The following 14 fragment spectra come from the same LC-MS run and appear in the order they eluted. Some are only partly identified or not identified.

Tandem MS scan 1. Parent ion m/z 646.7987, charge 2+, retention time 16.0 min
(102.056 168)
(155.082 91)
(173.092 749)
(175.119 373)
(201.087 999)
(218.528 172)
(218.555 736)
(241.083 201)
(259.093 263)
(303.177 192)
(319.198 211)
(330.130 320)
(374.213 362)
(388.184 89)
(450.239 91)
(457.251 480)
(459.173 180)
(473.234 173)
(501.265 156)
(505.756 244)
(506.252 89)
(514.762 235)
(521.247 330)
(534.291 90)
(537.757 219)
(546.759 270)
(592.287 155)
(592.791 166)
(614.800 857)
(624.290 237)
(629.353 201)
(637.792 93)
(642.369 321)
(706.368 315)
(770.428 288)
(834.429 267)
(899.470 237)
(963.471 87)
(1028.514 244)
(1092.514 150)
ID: AEEEQK(cam)M(ox)AQR [fair]
Ion assignments:
(102.056 168) [imm(E)]
(155.082 91) [n/a]
(173.092 749) [a2]
(175.119 373) [y1]
(201.087 999) [b2]
(218.528 172) [n/a]
(218.555 736) [n/a]
(241.083 201) [EE-18 internal]
(259.093 263) [EE internal]
(303.177 192) [y2]
(319.198 211) [n/a]
(330.130 320) [b3]
(374.213 362) [y3]
(388.184 89) [n/a]
(450.239 91) [n/a]
(457.251 480) [y4-64]
(459.173 180) [b4]
(473.234 173) [y7-18^2]
(501.265 156) [n/a]
(505.756 244) [n/a]
(506.252 89) [n/a]
(514.762 235) [y8-64^2]
(521.247 330) [y4]
(534.291 90) [n/a]
(537.757 219) [y8-18^2]
(546.759 270) [y8^2]
(592.287 155) [n/a]
(592.791 166) [n/a]
(614.800 857) [precursor-64^2]
(624.290 237) [n/a]
(629.353 201) [n/a]
(637.792 93) [precursor-18^2]
(642.369 321) [y5-64]
(706.368 315) [y5]
(770.428 288) [y6-64]
(834.429 267) [y6]
(899.470 237) [y7-64]
(963.471 87) [y7]
(1028.514 244) [y8-64]
(1092.514 150) [y8]

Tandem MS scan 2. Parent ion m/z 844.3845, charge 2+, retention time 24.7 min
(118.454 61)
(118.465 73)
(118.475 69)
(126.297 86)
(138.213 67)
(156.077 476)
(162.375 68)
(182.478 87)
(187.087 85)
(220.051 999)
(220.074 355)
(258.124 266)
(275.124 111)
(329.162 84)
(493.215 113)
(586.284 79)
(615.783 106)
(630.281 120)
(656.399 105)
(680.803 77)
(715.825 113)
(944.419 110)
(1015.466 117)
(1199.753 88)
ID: AWAESQAK(cam)EHAEHH [fair] / AWAESQAKE(cam)HAEHH [speculative]
The fragments leave the site open.
Ion assignments (best match):
(118.454 61) [n/a]
(118.465 73) [n/a]
(118.475 69) [n/a]
(126.297 86) [n/a]
(138.213 67) [n/a]
(156.077 476) [y1]
(162.375 68) [n/a]
(182.478 87) [n/a]
(187.087 85) [n/a]
(220.051 999) [n/a]
(220.074 355) [n/a]
(258.124 266) [b2]
(275.124 111) [y2-18]
(329.162 84) [b3]
(493.215 113) [y4]
(586.284 79) [n/a]
(615.783 106) [y10^2]
(630.281 120) [y5]
(656.399 105) [n/a]
(680.803 77) [n/a]
(715.825 113) [y12^2]
(944.419 110) [n/a]
(1015.466 117) [y8]
(1199.753 88) [n/a]

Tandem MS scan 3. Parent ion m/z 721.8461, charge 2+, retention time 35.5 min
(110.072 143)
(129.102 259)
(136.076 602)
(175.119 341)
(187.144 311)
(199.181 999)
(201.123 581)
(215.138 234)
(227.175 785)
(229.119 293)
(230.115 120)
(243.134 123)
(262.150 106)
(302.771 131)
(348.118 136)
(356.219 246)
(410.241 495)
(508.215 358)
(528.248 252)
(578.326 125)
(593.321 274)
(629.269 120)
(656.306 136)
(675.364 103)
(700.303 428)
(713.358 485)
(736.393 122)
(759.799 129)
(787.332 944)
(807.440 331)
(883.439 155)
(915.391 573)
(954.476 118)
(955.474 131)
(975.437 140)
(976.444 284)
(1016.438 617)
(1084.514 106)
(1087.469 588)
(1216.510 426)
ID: LLEATQSAD(-h2o)ENNR [fair] / LLEATQSADE(-h2o)NNR [speculative]
The fragments leave the site open.
Ion assignments (best match):
(110.072 143) [n/a]
(129.102 259) [n/a]
(136.076 602) [n/a]
(175.119 341) [y1]
(187.144 311) [n/a]
(199.181 999) [a2]
(201.123 581) [n/a]
(215.138 234) [LE-28 internal]
(227.175 785) [b2]
(229.119 293) [n/a]
(230.115 120) [TQ internal]
(243.134 123) [LE internal]
(262.150 106) [n/a]
(302.771 131) [n/a]
(348.118 136) [n/a]
(356.219 246) [b3]
(410.241 495) [n/a]
(508.215 358) [n/a]
(528.248 252) [n/a]
(578.326 125) [n/a]
(593.321 274) [n/a]
(629.269 120) [y5]
(656.306 136) [y12-18^2]
(675.364 103) [n/a]
(700.303 428) [y6]
(713.358 485) [n/a]
(736.393 122) [n/a]
(759.799 129) [n/a]
(787.332 944) [y7]
(807.440 331) [n/a]
(883.439 155) [n/a]
(915.391 573) [y8]
(954.476 118) [n/a]
(955.474 131) [n/a]
(975.437 140) [n/a]
(976.444 284) [n/a]
(1016.438 617) [y9]
(1084.514 106) [n/a]
(1087.469 588) [y10]
(1216.510 426) [y11]

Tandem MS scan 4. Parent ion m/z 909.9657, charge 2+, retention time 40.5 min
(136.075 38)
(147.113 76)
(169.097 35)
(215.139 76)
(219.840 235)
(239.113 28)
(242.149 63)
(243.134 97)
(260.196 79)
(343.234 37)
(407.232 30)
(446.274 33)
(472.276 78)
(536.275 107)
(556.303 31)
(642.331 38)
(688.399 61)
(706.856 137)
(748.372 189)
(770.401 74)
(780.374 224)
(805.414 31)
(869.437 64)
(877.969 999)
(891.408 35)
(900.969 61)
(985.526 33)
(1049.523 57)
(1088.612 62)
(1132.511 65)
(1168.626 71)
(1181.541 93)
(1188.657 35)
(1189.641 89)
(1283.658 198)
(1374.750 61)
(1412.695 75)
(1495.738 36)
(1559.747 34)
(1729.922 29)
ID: LQK(cam)EVDRLEDEM(ox)IK [fair] / LQKE(cam)VDRLEDEM(ox)IK [speculative]
The fragments leave the site open.
Ion assignments (best match):
(136.075 38) [n/a]
(147.113 76) [y1]
(169.097 35) [n/a]
(215.139 76) [n/a]
(219.840 235) [n/a]
(239.113 28) [n/a]
(242.149 63) [b2]
(243.134 97) [n/a]
(260.196 79) [y2]
(343.234 37) [y3-64]
(407.232 30) [y3]
(446.274 33) [n/a]
(472.276 78) [y4-64]
(536.275 107) [y4]
(556.303 31) [b4]
(642.331 38) [b10^2]
(688.399 61) [n/a]
(706.856 137) [b11^2]
(748.372 189) [n/a]
(770.401 74) [b6]
(780.374 224) [b12^2]
(805.414 31) [n/a]
(869.437 64) [n/a]
(877.969 999) [precursor-64^2]
(891.408 35) [n/a]
(900.969 61) [precursor-18^2]
(985.526 33) [y8-64]
(1049.523 57) [y8]
(1088.612 62) [n/a]
(1132.511 65) [n/a]
(1168.626 71) [b9]
(1181.541 93) [n/a]
(1188.657 35) [n/a]
(1189.641 89) [n/a]
(1283.658 198) [b10]
(1374.750 61) [n/a]
(1412.695 75) [b11]
(1495.738 36) [b12-64]
(1559.747 34) [b12]
(1729.922 29) [n/a]

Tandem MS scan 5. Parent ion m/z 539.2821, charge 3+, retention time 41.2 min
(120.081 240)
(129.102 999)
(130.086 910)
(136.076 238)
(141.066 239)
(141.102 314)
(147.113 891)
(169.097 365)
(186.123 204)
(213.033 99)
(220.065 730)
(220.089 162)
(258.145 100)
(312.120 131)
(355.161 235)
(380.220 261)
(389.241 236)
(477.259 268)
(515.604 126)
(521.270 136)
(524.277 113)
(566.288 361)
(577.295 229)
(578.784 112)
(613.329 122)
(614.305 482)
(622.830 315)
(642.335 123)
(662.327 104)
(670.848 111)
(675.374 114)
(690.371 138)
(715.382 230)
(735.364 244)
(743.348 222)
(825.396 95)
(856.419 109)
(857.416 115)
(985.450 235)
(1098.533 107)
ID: ADK(cam)LNEEVRDLEK [fair]
Ion assignments:
(120.081 240) [n/a]
(129.102 999) [y1-18]
(130.086 910) [y1-17]
(136.076 238) [n/a]
(141.066 239) [n/a]
(141.102 314) [n/a]
(147.113 891) [y1]
(169.097 365) [n/a]
(186.123 204) [n/a]
(213.033 99) [n/a]
(220.065 730) [n/a]
(220.089 162) [n/a]
(258.145 100) [y2-18]
(312.120 131) [n/a]
(355.161 235) [b3-17]
(380.220 261) [y6^2]
(389.241 236) [y3]
(477.259 268) [y11^3]
(515.604 126) [y12^3]
(521.270 136) [n/a]
(524.277 113) [n/a]
(566.288 361) [y9^2]
(577.295 229) [n/a]
(578.784 112) [n/a]
(613.329 122) [n/a]
(614.305 482) [b10^2]
(622.830 315) [y10^2]
(642.335 123) [n/a]
(662.327 104) [b11-17^2]
(670.848 111) [b11^2]
(675.374 114) [n/a]
(690.371 138) [n/a]
(715.382 230) [y11^2]
(735.364 244) [b12^2]
(743.348 222) [n/a]
(825.396 95) [n/a]
(856.419 109) [n/a]
(857.416 115) [b7]
(985.450 235) [n/a]
(1098.533 107) [n/a]

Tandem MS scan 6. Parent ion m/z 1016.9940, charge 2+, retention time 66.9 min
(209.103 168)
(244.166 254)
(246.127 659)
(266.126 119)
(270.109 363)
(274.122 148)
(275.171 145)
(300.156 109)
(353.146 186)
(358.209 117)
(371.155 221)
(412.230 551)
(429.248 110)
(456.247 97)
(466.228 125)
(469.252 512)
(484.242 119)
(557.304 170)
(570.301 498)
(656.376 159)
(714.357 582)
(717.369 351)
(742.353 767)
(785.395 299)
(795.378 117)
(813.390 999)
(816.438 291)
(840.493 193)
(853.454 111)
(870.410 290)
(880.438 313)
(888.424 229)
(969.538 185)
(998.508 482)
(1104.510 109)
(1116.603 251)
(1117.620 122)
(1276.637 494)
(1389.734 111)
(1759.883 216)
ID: C(cam)LPGDTIC(cam)FEALVQANPK [firm]
Calculated mass: 2031.9758 Da
Cleavages seen: 11 of 17
Ion assignments:
(209.103 168) [n/a]
(244.166 254) [y2]
(246.127 659) [a2]
(266.126 119) [n/a]
(270.109 363) [PGD internal]
(274.122 148) [b2]
(275.171 145) [n/a]
(300.156 109) [n/a]
(353.146 186) [n/a]
(358.209 117) [y3]
(371.155 221) [PGDT internal]
(412.230 551) [n/a]
(429.248 110) [y4]
(456.247 97) [n/a]
(466.228 125) [n/a]
(469.252 512) [n/a]
(484.242 119) [PGDTI internal]
(557.304 170) [y5]
(570.301 498) [n/a]
(656.376 159) [y6]
(714.357 582) [n/a]
(717.369 351) [n/a]
(742.353 767) [n/a]
(785.395 299) [n/a]
(795.378 117) [n/a]
(813.390 999) [n/a]
(816.438 291) [n/a]
(840.493 193) [y8]
(853.454 111) [n/a]
(870.410 290) [n/a]
(880.438 313) [y16^2]
(888.424 229) [n/a]
(969.538 185) [y9]
(998.508 482) [n/a]
(1104.510 109) [n/a]
(1116.603 251) [y10]
(1117.620 122) [n/a]
(1276.637 494) [y11]
(1389.734 111) [y12]
(1759.883 216) [y16]

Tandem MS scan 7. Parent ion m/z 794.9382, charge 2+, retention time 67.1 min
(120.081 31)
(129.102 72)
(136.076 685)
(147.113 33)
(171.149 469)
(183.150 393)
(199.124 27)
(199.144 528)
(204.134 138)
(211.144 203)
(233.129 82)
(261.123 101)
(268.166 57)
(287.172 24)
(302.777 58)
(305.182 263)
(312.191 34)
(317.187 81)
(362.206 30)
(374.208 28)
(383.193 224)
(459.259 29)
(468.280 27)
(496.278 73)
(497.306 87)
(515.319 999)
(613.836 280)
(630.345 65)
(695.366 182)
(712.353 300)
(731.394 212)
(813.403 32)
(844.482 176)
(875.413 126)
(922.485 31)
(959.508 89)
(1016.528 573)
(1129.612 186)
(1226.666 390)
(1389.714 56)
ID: VVYPLGDITDPLTGK isolated at M+1 [firm]
Calculated mass: 1586.8556 Da
Cleavages seen: 12 of 14
Ion assignments:
(120.081 31) [n/a]
(129.102 72) [y1-18]
(136.076 685) [imm(Y)]
(147.113 33) [y1]
(171.149 469) [a2]
(183.150 393) [PL-28 internal]
(199.124 27) [n/a]
(199.144 528) [b2]
(204.134 138) [y2]
(211.144 203) [PL internal]
(233.129 82) [YP-28 internal]
(261.123 101) [YP internal]
(268.166 57) [PLG internal]
(287.172 24) [y3-18]
(302.777 58) [n/a]
(305.182 263) [y3]
(312.191 34) [PLT internal]
(317.187 81) [n/a]
(362.206 30) [b3]
(374.208 28) [YPL internal]
(383.193 224) [PLGD internal]
(459.259 29) [b4]
(468.280 27) [n/a]
(496.278 73) [PLGDI internal]
(497.306 87) [y5-18]
(515.319 999) [y5]
(613.836 280) [y12^2]
(630.345 65) [y6]
(695.366 182) [y13^2]
(712.353 300) [n/a]
(731.394 212) [y7]
(813.403 32) [n/a]
(844.482 176) [y8]
(875.413 126) [n/a]
(922.485 31) [n/a]
(959.508 89) [y9]
(1016.528 573) [y10]
(1129.612 186) [y11]
(1226.666 390) [y12]
(1389.714 56) [y13]

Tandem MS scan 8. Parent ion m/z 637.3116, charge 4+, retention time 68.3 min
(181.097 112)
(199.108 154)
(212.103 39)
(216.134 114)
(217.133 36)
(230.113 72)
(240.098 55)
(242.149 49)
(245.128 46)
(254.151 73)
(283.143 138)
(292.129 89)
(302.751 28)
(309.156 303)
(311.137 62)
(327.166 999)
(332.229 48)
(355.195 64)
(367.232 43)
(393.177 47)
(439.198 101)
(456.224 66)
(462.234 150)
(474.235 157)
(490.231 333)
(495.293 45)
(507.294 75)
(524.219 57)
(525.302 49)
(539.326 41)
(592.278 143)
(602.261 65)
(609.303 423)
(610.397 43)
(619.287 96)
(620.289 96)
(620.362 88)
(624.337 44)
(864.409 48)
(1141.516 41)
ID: LQQFFNHIMFVMEQEEYK(cam)K [speculative]
Ion assignments:
(181.097 112) [n/a]
(199.108 154) [n/a]
(212.103 39) [n/a]
(216.134 114) [n/a]
(217.133 36) [n/a]
(230.113 72) [n/a]
(240.098 55) [n/a]
(242.149 49) [b2]
(245.128 46) [n/a]
(254.151 73) [n/a]
(283.143 138) [n/a]
(292.129 89) [n/a]
(302.751 28) [n/a]
(309.156 303) [n/a]
(311.137 62) [n/a]
(327.166 999) [n/a]
(332.229 48) [y2]
(355.195 64) [n/a]
(367.232 43) [n/a]
(393.177 47) [n/a]
(439.198 101) [n/a]
(456.224 66) [n/a]
(462.234 150) [n/a]
(474.235 157) [n/a]
(490.231 333) [n/a]
(495.293 45) [y3]
(507.294 75) [n/a]
(524.219 57) [n/a]
(525.302 49) [n/a]
(539.326 41) [n/a]
(592.278 143) [n/a]
(602.261 65) [n/a]
(609.303 423) [n/a]
(610.397 43) [n/a]
(619.287 96) [n/a]
(620.289 96) [n/a]
(620.362 88) [n/a]
(624.337 44) [y4]
(864.409 48) [y6-17]
(1141.516 41) [y8]

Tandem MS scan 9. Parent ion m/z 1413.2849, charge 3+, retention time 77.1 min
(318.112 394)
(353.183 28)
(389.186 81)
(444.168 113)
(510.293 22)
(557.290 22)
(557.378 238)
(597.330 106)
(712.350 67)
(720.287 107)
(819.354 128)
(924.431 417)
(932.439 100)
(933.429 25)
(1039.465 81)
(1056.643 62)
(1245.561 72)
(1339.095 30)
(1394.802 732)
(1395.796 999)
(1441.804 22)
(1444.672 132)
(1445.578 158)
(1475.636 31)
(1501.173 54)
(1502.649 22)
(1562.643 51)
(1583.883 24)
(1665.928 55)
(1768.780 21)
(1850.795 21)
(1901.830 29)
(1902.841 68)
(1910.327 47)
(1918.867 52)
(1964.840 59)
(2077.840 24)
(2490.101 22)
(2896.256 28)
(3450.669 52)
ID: MDAVPWC(cam)FEVLPDADGRYPDEPLSGYTDDPDDSSYLK isolated at M+2 [good]
Calculated mass: 4234.8300 Da
Cleavages seen: 13 of 36
Ion assignments:
(318.112 394) [b3]
(353.183 28) [n/a]
(389.186 81) [n/a]
(444.168 113) [PWC(cam) internal]
(510.293 22) [y4]
(557.290 22) [n/a]
(557.378 238) [n/a]
(597.330 106) [y5]
(712.350 67) [y6]
(720.287 107) [PWC(cam)FE internal]
(819.354 128) [PWC(cam)FEV internal]
(924.431 417) [y8]
(932.439 100) [n/a]
(933.429 25) [n/a]
(1039.465 81) [y9]
(1056.643 62) [n/a]
(1245.561 72) [y22^2]
(1339.095 30) [n/a]
(1394.802 732) [n/a]
(1395.796 999) [n/a]
(1441.804 22) [n/a]
(1444.672 132) [n/a]
(1445.578 158) [n/a]
(1475.636 31) [y13]
(1501.173 54) [y27^2]
(1502.649 22) [n/a]
(1562.643 51) [y14]
(1583.883 24) [n/a]
(1665.928 55) [n/a]
(1768.780 21) [y31^2]
(1850.795 21) [n/a]
(1901.830 29) [y17]
(1902.841 68) [y17 isotope]
(1910.327 47) [y33^2]
(1918.867 52) [n/a]
(1964.840 59) [n/a]
(2077.840 24) [n/a]
(2490.101 22) [y22]
(2896.256 28) [n/a]
(3450.669 52) [n/a]

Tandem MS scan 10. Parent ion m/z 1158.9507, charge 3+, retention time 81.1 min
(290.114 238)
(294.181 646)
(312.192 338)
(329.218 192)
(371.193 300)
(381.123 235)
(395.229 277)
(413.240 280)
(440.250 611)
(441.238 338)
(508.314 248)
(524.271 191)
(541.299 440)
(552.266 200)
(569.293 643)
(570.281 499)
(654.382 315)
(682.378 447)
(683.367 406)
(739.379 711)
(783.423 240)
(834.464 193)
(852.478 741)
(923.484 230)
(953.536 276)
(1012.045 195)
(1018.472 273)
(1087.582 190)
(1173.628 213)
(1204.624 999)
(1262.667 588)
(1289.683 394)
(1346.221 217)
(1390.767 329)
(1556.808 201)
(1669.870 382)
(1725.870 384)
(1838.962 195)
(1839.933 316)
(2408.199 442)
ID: ITPTLQELGIPTIEELGYDKPELALK(cm)SVYDA [speculative] / ITPTLQELGIPTIEELGYDK(cm)PELALKSVYDA [speculative]
The fragments leave the site open.
Ion assignments (best match):
(290.114 238) [n/a]
(294.181 646) [b3-18]
(312.192 338) [b3]
(329.218 192) [n/a]
(371.193 300) [LQE internal]
(381.123 235) [n/a]
(395.229 277) [b4-18]
(413.240 280) [b4]
(440.250 611) [PTLQ internal]
(441.238 338) [n/a]
(508.314 248) [b5-18]
(524.271 191) [n/a]
(541.299 440) [n/a]
(552.266 200) [n/a]
(569.293 643) [PTLQE internal]
(570.281 499) [PTIEE internal]
(654.382 315) [b6]
(682.378 447) [PTLQEL internal]
(683.367 406) [n/a]
(739.379 711) [n/a]
(783.423 240) [b7]
(834.464 193) [n/a]
(852.478 741) [n/a]
(923.484 230) [n/a]
(953.536 276) [b9]
(1012.045 195) [n/a]
(1018.472 273) [n/a]
(1087.582 190) [n/a]
(1173.628 213) [n/a]
(1204.624 999) [n/a]
(1262.667 588) [n/a]
(1289.683 394) [n/a]
(1346.221 217) [n/a]
(1390.767 329) [n/a]
(1556.808 201) [n/a]
(1669.870 382) [n/a]
(1725.870 384) [n/a]
(1838.962 195) [n/a]
(1839.933 316) [y16]
(2408.199 442) [n/a]

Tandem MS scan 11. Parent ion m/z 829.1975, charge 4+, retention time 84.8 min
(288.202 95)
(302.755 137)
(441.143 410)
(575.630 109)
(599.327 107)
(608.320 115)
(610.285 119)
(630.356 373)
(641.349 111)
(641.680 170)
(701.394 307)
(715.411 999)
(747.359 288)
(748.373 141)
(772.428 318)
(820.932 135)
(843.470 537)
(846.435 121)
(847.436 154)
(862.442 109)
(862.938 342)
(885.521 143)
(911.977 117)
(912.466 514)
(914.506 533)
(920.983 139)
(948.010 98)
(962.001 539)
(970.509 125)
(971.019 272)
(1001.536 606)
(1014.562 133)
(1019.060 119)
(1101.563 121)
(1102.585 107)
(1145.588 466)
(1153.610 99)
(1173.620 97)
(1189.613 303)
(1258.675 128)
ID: QAQGELLVEHLVHTGEVVLASTSAQGQEIIR isolated at M+1 [good]
Calculated mass: 3311.7474 Da
Cleavages seen: 9 of 30
Ion assignments:
(288.202 95) [y2]
(302.755 137) [n/a]
(441.143 410) [n/a]
(575.630 109) [n/a]
(599.327 107) [n/a]
(608.320 115) [n/a]
(610.285 119) [b6-17]
(630.356 373) [n/a]
(641.349 111) [n/a]
(641.680 170) [n/a]
(701.394 307) [n/a]
(715.411 999) [y6]
(747.359 288) [n/a]
(748.373 141) [n/a]
(772.428 318) [n/a]
(820.932 135) [n/a]
(843.470 537) [y7]
(846.435 121) [n/a]
(847.436 154) [n/a]
(862.442 109) [b16-18^2]
(862.938 342) [b16-17^2]
(885.521 143) [n/a]
(911.977 117) [b17-18^2]
(912.466 514) [b17-17^2]
(914.506 533) [y8]
(920.983 139) [b17^2]
(948.010 98) [n/a]
(962.001 539) [b18-17^2]
(970.509 125) [b18^2]
(971.019 272) [b18^2 isotope]
(1001.536 606) [y9]
(1014.562 133) [n/a]
(1019.060 119) [n/a]
(1101.563 121) [n/a]
(1102.585 107) [y10]
(1145.588 466) [n/a]
(1153.610 99) [n/a]
(1173.620 97) [n/a]
(1189.613 303) [y11]
(1258.675 128) [n/a]

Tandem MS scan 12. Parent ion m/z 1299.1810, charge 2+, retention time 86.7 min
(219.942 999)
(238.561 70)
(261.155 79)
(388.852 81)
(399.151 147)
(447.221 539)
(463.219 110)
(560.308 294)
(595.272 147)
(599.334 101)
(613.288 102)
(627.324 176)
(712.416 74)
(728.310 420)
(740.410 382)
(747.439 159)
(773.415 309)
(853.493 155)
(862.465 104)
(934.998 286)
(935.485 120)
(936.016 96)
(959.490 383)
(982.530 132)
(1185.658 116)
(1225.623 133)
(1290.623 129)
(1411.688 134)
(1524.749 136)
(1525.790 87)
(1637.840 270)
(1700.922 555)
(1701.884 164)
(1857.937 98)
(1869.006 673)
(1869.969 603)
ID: VYVQHLLEQDADLIWNVIGENK isolated at M+1 [firm]
Calculated mass: 2595.3333 Da
Cleavages seen: 12 of 21
Ion assignments:
(219.942 999) [n/a]
(238.561 70) [n/a]
(261.155 79) [y2]
(388.852 81) [n/a]
(399.151 147) [n/a]
(447.221 539) [y4]
(463.219 110) [n/a]
(560.308 294) [y5]
(595.272 147) [n/a]
(599.334 101) [a5]
(613.288 102) [n/a]
(627.324 176) [b5]
(712.416 74) [a6]
(728.310 420) [n/a]
(740.410 382) [b6]
(747.439 159) [n/a]
(773.415 309) [y7]
(853.493 155) [b7]
(862.465 104) [n/a]
(934.998 286) [n/a]
(935.485 120) [n/a]
(936.016 96) [n/a]
(959.490 383) [y8]
(982.530 132) [b8]
(1185.658 116) [y10]
(1225.623 133) [b10]
(1290.623 129) [n/a]
(1411.688 134) [b12]
(1524.749 136) [b13]
(1525.790 87) [n/a]
(1637.840 270) [b14]
(1700.922 555) [n/a]
(1701.884 164) [n/a]
(1857.937 98) [n/a]
(1869.006 673) [n/a]
(1869.969 603) [n/a]

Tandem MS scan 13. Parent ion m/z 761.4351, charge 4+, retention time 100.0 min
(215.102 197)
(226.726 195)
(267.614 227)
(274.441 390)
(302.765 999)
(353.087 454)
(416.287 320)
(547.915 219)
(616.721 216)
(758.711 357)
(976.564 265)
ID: DVVELEKAIELSAQLAVKEYNVAIGVLK isolated at M+1 [tentative]
Ion assignments:
(215.102 197) [b2]
(226.726 195) [n/a]
(267.614 227) [n/a]
(274.441 390) [n/a]
(302.765 999) [n/a]
(353.087 454) [n/a]
(416.287 320) [y4]
(547.915 219) [n/a]
(616.721 216) [n/a]
(758.711 357) [n/a]
(976.564 265) [y9]

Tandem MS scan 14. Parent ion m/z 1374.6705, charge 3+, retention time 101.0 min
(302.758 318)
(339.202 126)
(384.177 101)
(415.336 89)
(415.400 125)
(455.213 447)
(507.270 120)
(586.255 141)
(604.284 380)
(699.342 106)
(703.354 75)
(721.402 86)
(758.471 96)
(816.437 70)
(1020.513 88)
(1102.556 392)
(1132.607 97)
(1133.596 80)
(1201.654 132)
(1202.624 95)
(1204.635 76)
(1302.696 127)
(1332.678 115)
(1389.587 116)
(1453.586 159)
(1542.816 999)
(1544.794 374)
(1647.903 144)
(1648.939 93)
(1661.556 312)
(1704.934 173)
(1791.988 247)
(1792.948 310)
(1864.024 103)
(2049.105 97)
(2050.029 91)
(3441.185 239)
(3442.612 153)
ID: DDSLPLAHVAIAVEGC(cam)GWTDQDNIPLMVANTLVGAWDR isolated at M+2 [tentative] / DDSLPLAHVAIAVEGC(cam)GWTDQDN(deam)IPLMVANTLVGAWDR isolated at M+1 [speculative]
A deamidated peptide is hard to tell from a heavier isotope of the unmodified one.
Ion assignments (best match):
(302.758 318) [n/a]
(339.202 126) [n/a]
(384.177 101) [n/a]
(415.336 89) [n/a]
(415.400 125) [n/a]
(455.213 447) [n/a]
(507.270 120) [y9-18^2]
(586.255 141) [n/a]
(604.284 380) [y5]
(699.342 106) [n/a]
(703.354 75) [y6]
(721.402 86) [n/a]
(758.471 96) [n/a]
(816.437 70) [y7]
(1020.513 88) [n/a]
(1102.556 392) [y10]
(1132.607 97) [b11]
(1133.596 80) [n/a]
(1201.654 132) [n/a]
(1202.624 95) [n/a]
(1204.635 76) [n/a]
(1302.696 127) [b13]
(1332.678 115) [y12]
(1389.587 116) [n/a]
(1453.586 159) [n/a]
(1542.816 999) [y14]
(1544.794 374) [n/a]
(1647.903 144) [n/a]
(1648.939 93) [n/a]
(1661.556 312) [n/a]
(1704.934 173) [n/a]
(1791.988 247) [n/a]
(1792.948 310) [n/a]
(1864.024 103) [n/a]
(2049.105 97) [n/a]
(2050.029 91) [n/a]
(3441.185 239) [n/a]
(3442.612 153) [n/a]

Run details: The sample originates from Drosophila melanogaster. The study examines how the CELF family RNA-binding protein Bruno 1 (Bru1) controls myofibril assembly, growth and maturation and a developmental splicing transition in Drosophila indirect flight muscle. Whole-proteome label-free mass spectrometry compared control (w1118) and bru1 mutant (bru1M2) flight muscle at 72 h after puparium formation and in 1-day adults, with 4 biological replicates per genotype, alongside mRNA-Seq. Recorded for this sample: material: flight muscle. Proteolysis was carried out with trypsin. How were the spectra acquired? On Q Exactive HF, using HCD.